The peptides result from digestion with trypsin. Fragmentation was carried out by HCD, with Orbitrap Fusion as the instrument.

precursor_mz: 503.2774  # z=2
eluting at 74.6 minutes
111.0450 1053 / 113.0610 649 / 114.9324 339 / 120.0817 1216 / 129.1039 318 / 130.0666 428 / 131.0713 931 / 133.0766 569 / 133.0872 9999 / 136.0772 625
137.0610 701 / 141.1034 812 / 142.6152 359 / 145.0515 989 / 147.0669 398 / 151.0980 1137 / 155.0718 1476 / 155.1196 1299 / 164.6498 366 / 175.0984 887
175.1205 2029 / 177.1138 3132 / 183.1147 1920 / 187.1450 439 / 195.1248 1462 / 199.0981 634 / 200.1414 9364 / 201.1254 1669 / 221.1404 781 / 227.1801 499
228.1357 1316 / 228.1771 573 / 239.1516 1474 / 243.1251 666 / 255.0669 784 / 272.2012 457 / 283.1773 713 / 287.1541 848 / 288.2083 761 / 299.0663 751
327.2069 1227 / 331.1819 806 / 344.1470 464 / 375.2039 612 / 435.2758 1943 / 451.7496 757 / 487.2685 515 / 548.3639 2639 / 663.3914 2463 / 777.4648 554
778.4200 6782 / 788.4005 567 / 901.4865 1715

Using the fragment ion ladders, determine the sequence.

The precursor, m/z 503.2774 with charge state 2+, has neutral mass 1004.540 Da.

The y ions, taken from the C-terminus, build up from water plus a proton (19.018):
y1 175.1205: +156.1027 = R
y2 288.2083: +113.0878 = L/I
y3 435.2758: +147.0675 = F
y4 548.3639: +113.0881 = L/I
y5 663.3914: +115.0275 = D
y6 778.4200: +115.0286 = D
What remains between the final y ion and the whole peptide (MH+)? 227.13 = possibly A + R, or L/I + N, or Q + V

What the steps support is <227.13>DDLFLR; they leave the rest open. L is written for L/I.

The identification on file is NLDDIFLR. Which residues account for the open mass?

The gap of 227.13 is NL, calculated 227.127.
The whole peptide comes to 1004.529 Da, against 1004.540 measured.

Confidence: 99%
Marked peaks: 175.1205 y1, 288.2083 y2, 435.2758 y3, 548.3639 y4, 663.3914 y5, 778.4200 y6, 228.1357 b2, 200.1414 a2, 344.1470 int. LDD, 120.0817 Imm-F